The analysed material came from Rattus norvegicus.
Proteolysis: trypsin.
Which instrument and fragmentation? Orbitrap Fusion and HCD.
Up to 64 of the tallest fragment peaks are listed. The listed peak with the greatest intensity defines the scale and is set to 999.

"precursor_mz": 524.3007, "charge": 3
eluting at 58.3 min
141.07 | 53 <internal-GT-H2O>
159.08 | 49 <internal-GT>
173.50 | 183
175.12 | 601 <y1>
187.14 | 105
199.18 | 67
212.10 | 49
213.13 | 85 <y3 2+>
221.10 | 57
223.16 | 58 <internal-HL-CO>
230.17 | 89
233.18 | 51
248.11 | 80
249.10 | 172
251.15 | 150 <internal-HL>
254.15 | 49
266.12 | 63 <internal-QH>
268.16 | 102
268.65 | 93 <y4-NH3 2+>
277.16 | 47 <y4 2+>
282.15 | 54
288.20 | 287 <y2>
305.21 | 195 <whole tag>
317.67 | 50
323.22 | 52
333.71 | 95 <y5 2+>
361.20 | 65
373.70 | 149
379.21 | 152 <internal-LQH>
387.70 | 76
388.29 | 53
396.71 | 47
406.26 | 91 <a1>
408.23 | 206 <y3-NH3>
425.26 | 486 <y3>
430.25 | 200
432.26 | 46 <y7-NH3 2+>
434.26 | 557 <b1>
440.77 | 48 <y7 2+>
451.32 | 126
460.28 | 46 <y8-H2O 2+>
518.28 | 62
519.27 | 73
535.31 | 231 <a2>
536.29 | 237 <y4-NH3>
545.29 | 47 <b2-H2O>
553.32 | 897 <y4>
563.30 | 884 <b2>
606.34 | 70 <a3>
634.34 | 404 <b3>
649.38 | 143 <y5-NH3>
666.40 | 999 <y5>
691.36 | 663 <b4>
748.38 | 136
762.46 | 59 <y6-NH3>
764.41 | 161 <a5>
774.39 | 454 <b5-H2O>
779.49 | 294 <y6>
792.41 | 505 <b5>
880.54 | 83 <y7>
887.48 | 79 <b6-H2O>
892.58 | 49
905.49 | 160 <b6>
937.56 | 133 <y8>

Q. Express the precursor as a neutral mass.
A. 1569.880 Da; that is (m/z − 1.00728) times 3.

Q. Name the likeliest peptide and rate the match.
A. [TMTpro]-EEAGTLLQHLR (secure)

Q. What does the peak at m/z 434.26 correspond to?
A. m/z 434.26 is identified as b1, representing the first residue (E), charge 1+.

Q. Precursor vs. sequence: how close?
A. We calculate m/z 524.3006, so the error is +0.2 ppm.

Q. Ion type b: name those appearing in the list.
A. b1, b2, b3, b4, b5 and b6.

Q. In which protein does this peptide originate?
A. Leucine rich repeat containing 75A (Lrrc75a, A0ABK0MAP6), residues 71 to 81.